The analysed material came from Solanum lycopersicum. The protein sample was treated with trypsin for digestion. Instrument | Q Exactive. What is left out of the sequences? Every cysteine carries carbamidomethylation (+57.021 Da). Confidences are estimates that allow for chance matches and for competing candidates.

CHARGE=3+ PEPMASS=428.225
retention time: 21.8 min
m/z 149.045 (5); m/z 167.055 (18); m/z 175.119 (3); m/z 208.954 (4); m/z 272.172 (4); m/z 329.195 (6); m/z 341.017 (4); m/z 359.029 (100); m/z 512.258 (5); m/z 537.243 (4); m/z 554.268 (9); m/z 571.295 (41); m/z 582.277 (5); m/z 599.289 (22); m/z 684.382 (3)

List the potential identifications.
RPGSNSLNQGPR
Estimated confidence: very high
Close rivals: none found

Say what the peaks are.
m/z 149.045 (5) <unknown>; m/z 167.055 (18) <unknown>; m/z 175.119 (3) <y1>; m/z 208.954 (4) <unknown>; m/z 272.172 (4) <y2>; m/z 329.195 (6) <y3>; m/z 341.017 (4) <unknown>; m/z 359.029 (100) <unknown>; m/z 512.258 (5) <b5>; m/z 537.243 (4) <unknown>; m/z 554.268 (9) <y5-NH3>; m/z 571.295 (41) <y5>; m/z 582.277 (5) <unknown>; m/z 599.289 (22) <b6>; m/z 684.382 (3) <y6>

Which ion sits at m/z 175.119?
Peak m/z 175.119 -> y1: the last residue (R), charge 1+.

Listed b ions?
b5 and b6.

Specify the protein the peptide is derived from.
Coatomer subunit alpha (LOC101251283, K4BVH7), residues 358 to 369.